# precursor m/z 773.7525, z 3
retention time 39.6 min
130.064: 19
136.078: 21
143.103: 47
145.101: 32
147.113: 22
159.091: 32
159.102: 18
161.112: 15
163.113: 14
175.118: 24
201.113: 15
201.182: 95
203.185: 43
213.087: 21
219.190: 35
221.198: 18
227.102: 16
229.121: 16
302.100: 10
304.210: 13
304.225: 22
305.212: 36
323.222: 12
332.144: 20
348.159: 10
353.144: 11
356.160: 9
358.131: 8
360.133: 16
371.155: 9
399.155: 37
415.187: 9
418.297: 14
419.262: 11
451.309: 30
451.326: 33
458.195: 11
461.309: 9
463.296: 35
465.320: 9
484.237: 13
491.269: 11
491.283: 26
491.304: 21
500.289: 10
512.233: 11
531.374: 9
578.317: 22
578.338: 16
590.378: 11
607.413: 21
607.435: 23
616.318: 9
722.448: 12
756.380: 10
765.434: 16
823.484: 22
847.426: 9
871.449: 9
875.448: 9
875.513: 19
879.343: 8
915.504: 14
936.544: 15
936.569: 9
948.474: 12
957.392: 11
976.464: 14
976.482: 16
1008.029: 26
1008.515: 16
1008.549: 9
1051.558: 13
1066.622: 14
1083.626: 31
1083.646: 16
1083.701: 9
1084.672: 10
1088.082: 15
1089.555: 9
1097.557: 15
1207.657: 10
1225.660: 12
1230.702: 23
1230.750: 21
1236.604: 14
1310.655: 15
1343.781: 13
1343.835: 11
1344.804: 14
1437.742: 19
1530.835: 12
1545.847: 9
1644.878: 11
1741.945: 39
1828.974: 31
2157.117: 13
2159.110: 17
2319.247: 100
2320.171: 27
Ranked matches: {"[iTRAQ8plex]-WSPDGELFFITDRK[iTRAQ8plex]": "99%"}
Formula: C94[13C]14H163N25[15N]2O29
Precursor mass error: -7.1 ppm
Matched intensity: 31%
Bond coverage: 13 of 13
Ions assigned: {"y1 +K[iTRAQ8plex]": 451.326, "y2 +R": 607.413, "y2^2+": 304.210, "y3 +D": 722.448, "y4 +T": 823.484, "y5 +I": 936.569, "y6 +F": 1083.646, "y7 +F": 1230.702, "y8 +L": 1343.781, "y10^2+ +GE": 765.434, "y11 +D": 1644.878, "y12 +P": 1741.945, "y13 +S": 1828.974, "b1 +[iTRAQ8plex]-W": 491.283, "b2 +S": 578.317, "b5 +PDG": 847.426, "b6 +E": 976.464, "b7 +L": 1089.555, "b8 +F": 1236.604, "y2-NH3": 590.378, "y6-NH3": 1066.622, "a1": 463.296, "parent": 2319.247, "PDGEL internal": 512.233, "immonium W": 159.091, "cleaved tag": 305.212}

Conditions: Species: Arachis hypogaea. Recorded for this sample: run type: fraction series; material: shell; extract: high-pH reversed-phase peptide fraction; itraq channels: mixed treatment conditions. Peptides were produced with trypsin as the protease. MS used: TripleTOF 5600.